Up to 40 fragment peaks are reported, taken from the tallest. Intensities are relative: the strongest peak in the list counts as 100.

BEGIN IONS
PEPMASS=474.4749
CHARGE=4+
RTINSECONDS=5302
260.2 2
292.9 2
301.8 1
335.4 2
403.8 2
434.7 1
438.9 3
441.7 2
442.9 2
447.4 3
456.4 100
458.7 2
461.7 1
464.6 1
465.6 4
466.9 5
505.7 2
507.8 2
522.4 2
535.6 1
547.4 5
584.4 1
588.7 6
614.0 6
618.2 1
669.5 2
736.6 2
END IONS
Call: HKEDAGVIC[+57.0215]SEFM[+15.9949]SLR
How sure: 90%
Alternative assignments: none found
Chemical formula: C79H127N23O27S2; Theoretical neutral mass: 1893.8713 Da; Matched intensity: 8%; Cleavages seen: 2 of 15; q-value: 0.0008; From protein: Scavenger receptor cysteine-rich type 1 protein M130 (CD163, Q86VB7); Order taken from the database: H1-E11, M13-R16
Fragment assignments: y_5^2+ = 335.4, y_4 = 522.4, b_11^2+ = 614.0, y_5 = 669.5

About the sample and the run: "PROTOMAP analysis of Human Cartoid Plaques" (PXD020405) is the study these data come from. The sample under study is from Homo sapiens. Sample details: material: carotid atherosclerotic plaque tissue; clinical group: carotid atherosclerosis; method: SDS-PAGE in-gel tryptic digest, label-free LC-MS/MS; fraction: gel band 3. Digestion was done with trypsin. The peptide ions were fragmented by CID. Fragment masses are of low resolution, good to about 0.5 m/z.